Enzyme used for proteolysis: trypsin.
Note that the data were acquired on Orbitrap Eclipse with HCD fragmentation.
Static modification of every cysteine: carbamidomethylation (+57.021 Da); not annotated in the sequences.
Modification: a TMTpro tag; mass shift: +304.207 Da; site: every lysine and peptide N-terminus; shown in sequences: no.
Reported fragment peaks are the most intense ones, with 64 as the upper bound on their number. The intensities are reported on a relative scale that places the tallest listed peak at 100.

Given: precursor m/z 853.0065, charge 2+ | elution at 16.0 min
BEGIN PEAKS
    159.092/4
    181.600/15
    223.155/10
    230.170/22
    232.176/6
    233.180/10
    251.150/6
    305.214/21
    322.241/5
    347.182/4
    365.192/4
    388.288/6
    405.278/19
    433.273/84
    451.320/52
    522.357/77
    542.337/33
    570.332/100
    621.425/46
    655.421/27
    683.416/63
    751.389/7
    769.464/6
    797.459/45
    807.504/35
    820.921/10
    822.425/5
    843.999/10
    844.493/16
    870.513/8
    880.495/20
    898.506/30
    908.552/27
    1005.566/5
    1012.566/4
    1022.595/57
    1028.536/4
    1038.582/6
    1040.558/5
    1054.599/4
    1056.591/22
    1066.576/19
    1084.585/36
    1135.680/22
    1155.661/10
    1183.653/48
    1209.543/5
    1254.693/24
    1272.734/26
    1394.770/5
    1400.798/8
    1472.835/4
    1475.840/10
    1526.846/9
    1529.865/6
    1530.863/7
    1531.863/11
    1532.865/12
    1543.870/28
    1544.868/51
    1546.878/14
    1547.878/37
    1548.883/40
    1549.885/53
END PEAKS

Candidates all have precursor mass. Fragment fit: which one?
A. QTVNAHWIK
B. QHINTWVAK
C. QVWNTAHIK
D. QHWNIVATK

Selected: B, QHINTWVAK.

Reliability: firm, 99%
Assignments:
mz,ion
451.320,y1
522.357,y2
621.425,y3
807.504,y4
908.552,y5
1022.595,y6
1135.680,y7
1272.734,y8
433.273,b1
570.332,b2
683.416,b3
797.459,b4
898.506,b5
1084.585,b6
1183.653,b7
1254.693,b8
1005.566,y6-NH3
880.495,b5-H2O
1066.576,b6-H2O
405.278,a1
542.337,a2
655.421,a3
769.464,a4
870.513,a5
1056.591,a6
1155.661,a7
843.999,prec-H2O 2+
844.493,prec-NH3 2+
223.155,HI-CO internal
251.150,HI internal
365.192,HIN internal
159.092,W immonium
305.214,intact tag